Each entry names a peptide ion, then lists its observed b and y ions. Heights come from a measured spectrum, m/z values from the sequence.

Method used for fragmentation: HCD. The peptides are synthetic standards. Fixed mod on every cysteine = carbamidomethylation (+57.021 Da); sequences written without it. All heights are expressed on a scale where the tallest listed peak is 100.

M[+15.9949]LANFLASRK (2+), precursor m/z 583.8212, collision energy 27
1019.60: 9 = y9
906.52: 100 = y8
835.48: 84 = y7
777.40: 2 = b7
721.44: 44 = y6
706.36: 5 = b6
593.28: 24 = b5
574.37: 66 = y5
510.77: 10 = b9++
510.30: 10 = y9++
461.28: 56 = y4
453.76: 35 = y8++
446.21: 15 = b4
418.24: 6 = y7++
390.25: 24 = y3
361.22: 1 = y6++
332.16: 68 = b3
303.21: 8 = y2
261.13: 100 = b2
147.11: 9 = y1

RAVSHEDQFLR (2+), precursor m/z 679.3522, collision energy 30
1201.60: 21 = y10
1183.59: 26 = b10
1031.49: 12 = y8
795.37: 100 = b7
680.35: 16 = b6
678.36: 19 = y5
601.30: 7 = y10++
592.30: 6 = b10++
563.33: 94 = y4
535.75: 30 = b9++
462.22: 34 = b8++
175.12: 54 = y1

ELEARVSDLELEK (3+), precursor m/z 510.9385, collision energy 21
932.49: 2 = y8
833.43: 31 = y7
746.39: 30 = y6
644.84: 100 = y11++
631.37: 15 = y5
580.32: 73 = y10++
544.80: 29 = y9++
518.28: 20 = y4
417.22: 6 = y7++
389.24: 13 = y3
373.70: 1 = y6++
316.19: 5 = y5++
276.16: 2 = y2
243.13: 5 = b2
147.11: 5 = y1

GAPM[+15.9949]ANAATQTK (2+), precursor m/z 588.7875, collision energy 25
1048.51: 1 = y10
951.46: 1 = y9
804.42: 3 = y8
733.38: 2 = y7
619.34: 1 = y6
560.28: 1 = y11++
524.76: 100 = y10++
477.27: 1 = y4
444.19: 1 = b5
248.16: 1 = y2
226.12: 1 = b3
147.11: 1 = y1
129.07: 1 = b2

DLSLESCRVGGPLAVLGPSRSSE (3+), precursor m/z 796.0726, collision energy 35
1174.55: 13 = b11
1079.55: 27 = y21++
1060.51: 9 = b9
1036.03: 13 = y20++
1002.52: 17 = y10
979.49: 24 = y19++
931.48: 32 = y9
914.97: 20 = y18++
832.42: 61 = y8
719.33: 100 = y7
662.31: 37 = y6
636.31: 10 = b12++
331.66: 6 = y6++
316.15: 17 = b3
235.09: 8 = y2
229.12: 39 = b2
148.06: 41 = y1